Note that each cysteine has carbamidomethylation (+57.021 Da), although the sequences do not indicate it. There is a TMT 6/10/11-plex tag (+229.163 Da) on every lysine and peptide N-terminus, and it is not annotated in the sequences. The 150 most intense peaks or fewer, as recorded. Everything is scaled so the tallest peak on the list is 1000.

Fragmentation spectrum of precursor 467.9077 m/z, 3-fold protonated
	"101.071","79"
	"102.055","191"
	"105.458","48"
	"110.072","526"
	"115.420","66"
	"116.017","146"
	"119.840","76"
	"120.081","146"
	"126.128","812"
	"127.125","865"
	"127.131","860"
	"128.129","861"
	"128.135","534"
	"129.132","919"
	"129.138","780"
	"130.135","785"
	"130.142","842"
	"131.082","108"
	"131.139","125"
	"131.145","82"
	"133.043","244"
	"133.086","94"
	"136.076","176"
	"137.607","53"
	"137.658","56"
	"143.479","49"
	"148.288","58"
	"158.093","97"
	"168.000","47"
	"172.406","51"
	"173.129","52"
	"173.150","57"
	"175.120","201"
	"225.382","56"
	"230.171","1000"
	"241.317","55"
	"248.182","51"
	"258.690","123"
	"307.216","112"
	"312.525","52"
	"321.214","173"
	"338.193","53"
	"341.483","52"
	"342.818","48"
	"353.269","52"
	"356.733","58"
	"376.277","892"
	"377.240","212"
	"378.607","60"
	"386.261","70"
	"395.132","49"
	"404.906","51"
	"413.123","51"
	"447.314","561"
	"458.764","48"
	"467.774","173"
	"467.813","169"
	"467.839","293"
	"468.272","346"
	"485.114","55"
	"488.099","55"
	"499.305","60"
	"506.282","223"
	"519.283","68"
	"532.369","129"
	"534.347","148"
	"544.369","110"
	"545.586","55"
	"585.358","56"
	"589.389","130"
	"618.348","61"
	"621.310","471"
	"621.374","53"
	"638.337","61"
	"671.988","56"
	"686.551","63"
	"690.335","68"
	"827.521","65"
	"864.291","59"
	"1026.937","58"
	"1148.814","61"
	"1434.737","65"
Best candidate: FEDCSSAK (high, 99%)
Monoisotopic mass: 1400.7012 Da; Precursor mass error: +0.1 ppm; Backbone bonds with an ion: 7 of 7; From protein: ATP-dependent RNA helicase DHX15 (DHX15, O43143); Protein positions: 223-230; Species: Homo sapiens; Precursor neutral mass: 1400.701 Da
Fragment assignments: 102.06 (immonium E) | 120.08 (immonium F) | 126.13 (reporter ion) | 127.13 (reporter ion) | 127.13 (reporter ion) | 128.13 (reporter ion) | 128.14 (reporter ion) | 129.13 (reporter ion) | 129.14 (reporter ion) | 130.14 (reporter ion) | 130.14 (reporter ion) | 131.14 (reporter ion) | 131.15 (reporter ion) | 133.04 (immonium C(cam)) | 230.17 (intact tag) | 376.28 (y1) | 377.24 (b1) | 447.31 (y2) | 506.28 (b2) | 534.35 (y3) | 621.31 (b3) | 621.37 (y4)

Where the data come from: Species of origin: Homo sapiens. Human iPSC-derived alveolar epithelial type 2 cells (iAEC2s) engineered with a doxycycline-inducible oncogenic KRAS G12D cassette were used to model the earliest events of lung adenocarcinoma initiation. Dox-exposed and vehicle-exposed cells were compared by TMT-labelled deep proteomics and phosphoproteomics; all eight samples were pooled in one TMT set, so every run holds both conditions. Recorded for this sample: strain: iPSC line with NKX2-1 GFP and SFTPC tdTomato reporters; material: iPSC-derived alveolar epithelial type 2 cells; genotype: doxycycline-inducible KRAS G12D in AAVS1; extract: whole proteome; tmt mix: doxycycline vs vehicle. Enzymatic digestion was performed using trypsin. Instrument = Q Exactive HF-X. Peaks come from MaxQuant's processed lists, in which most multiply charged fragments are given as 1+.